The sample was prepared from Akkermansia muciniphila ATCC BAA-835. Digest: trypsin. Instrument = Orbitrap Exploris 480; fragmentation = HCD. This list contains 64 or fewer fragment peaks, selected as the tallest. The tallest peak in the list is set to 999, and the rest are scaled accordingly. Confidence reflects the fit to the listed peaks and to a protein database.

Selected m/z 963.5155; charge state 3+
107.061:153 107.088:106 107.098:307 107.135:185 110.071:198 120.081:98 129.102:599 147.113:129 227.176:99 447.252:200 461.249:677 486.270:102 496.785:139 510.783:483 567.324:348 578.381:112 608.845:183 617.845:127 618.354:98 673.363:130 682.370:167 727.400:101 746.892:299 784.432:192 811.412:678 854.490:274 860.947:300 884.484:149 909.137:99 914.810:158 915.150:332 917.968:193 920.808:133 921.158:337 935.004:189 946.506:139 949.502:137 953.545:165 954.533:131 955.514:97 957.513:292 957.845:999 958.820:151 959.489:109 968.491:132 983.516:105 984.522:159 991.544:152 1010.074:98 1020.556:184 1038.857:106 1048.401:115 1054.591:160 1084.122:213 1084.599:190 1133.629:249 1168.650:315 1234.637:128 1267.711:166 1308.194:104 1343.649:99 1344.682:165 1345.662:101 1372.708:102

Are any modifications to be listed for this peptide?
None to report.

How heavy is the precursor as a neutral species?
Result 2887.525 Da; calc: (m/z − 1.00728) × 3.

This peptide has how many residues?
A total of 24 residues.

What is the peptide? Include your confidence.
SRLEQLGHVLTEEEVNTVFERFKK
Estimated confidence: 99%

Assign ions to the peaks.
957.845,p-NH3³⁺
811.412,b14²⁺
461.249,b8²⁺
129.102,y1-H2O
510.783,b9²⁺
567.324,b10²⁺
1168.650,y9
860.947,b15²⁺
746.892,b13²⁺
957.513,p-H2O³⁺
854.490,y6
1133.629,b10
110.071,imm H
917.968,b16²⁺
784.432,b7
935.004,y15²⁺
1020.556,b9
608.845,b11-H2O²⁺
682.370,b12²⁺
1267.711,y10
953.545,y7
1054.591,y8
984.522,y16²⁺
968.491,b17²⁺
673.363,b12-H2O²⁺
147.113,y1
617.845,b11²⁺
578.381,y4
959.489,b17-H2O²⁺
486.270,b4
727.400,b6
120.081,imm F

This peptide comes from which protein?
2-isopropylmalate synthase (leuA, B2ULC1), residues 341 to 364.